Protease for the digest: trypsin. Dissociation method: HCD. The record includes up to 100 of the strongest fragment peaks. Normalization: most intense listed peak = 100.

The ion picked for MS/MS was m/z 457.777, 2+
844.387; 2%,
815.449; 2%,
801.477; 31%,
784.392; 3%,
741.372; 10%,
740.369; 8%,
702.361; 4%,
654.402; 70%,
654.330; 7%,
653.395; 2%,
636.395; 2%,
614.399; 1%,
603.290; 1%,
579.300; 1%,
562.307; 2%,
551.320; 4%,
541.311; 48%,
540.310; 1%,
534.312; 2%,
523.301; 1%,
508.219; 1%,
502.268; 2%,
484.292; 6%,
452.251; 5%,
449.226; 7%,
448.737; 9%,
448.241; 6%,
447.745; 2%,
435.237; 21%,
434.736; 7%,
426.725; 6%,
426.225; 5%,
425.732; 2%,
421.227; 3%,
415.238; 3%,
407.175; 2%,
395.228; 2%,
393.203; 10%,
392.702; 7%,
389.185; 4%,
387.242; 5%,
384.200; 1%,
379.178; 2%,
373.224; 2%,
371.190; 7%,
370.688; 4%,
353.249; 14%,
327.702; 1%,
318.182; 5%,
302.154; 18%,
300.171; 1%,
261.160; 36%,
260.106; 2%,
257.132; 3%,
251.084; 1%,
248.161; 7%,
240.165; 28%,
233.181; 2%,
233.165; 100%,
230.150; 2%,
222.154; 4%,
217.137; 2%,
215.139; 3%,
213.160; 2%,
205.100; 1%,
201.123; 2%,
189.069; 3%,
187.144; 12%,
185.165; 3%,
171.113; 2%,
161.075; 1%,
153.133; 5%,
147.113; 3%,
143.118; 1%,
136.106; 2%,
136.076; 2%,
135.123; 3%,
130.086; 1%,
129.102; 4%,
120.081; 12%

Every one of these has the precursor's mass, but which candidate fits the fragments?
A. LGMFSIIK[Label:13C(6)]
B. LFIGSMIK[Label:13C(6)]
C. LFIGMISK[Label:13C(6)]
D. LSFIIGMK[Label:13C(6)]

C, LFIGMISK[Label:13C(6)]. Looking at matched b and y ions, we get 5 for A, 7 for B, 9 for C and 3 for D.

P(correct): 99%
Peaks accounted for: 153.133 y1 | 240.165 y2 | 353.249 y3 | 484.292 y4 | 541.311 y5 | 654.402 y6 | 327.702 y6++ | 261.160 b2 | 562.307 b5 | 135.123 y1-H2O | 136.106 y1-NH3 | 222.154 y2-H2O | 523.301 y5-H2O | 233.165 a2 | 534.312 a5 | 143.118 internal IG-CO | 161.075 internal GM-CO | 171.113 internal IG | 189.069 internal GM | 201.123 internal IS | 302.154 internal IGM | 318.182 internal FIG | 389.185 internal GMIS | 415.238 internal IGMI | 449.226 internal FIGM | 120.081 imm(F)